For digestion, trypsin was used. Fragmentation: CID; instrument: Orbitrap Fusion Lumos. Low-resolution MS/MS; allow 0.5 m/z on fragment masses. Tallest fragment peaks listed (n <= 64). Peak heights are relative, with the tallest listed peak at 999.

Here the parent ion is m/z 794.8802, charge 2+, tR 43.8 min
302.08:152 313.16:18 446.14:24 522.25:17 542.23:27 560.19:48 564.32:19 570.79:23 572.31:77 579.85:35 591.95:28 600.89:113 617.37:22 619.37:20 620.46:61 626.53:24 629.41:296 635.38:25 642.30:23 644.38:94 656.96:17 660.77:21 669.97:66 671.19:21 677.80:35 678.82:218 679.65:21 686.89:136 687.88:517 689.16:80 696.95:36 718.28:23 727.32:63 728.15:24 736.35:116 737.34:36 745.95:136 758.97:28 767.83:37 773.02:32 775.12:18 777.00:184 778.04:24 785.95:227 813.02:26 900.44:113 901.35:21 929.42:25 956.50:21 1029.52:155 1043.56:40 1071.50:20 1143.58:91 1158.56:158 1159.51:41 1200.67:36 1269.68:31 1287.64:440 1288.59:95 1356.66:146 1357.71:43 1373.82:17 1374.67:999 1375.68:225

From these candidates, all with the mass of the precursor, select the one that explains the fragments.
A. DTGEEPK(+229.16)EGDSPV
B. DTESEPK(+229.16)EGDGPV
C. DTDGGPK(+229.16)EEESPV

C

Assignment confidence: 99%
Assignments: {"y3+": 302.08, "b5+": 446.14, "y5-H2O+": 542.23, "y5+": 560.19, "y8++": 572.31, "y9++": 600.89, "y10++": 629.41, "b10++": 644.38, "y11++": 686.89, "b11++": 687.88, "b12++": 736.35, "prec-H2O++": 785.95, "b7+": 900.44, "b7+ M+1": 901.35, "b8+": 1029.52, "y8+": 1143.58, "b9+": 1158.56, "b9+ M+1": 1159.51, "y9+": 1200.67, "b10-H2O+": 1269.68, "b10+": 1287.64, "b10+ M+1": 1288.59, "b11-H2O+": 1356.66, "b11+": 1374.67, "b11+ M+1": 1375.68}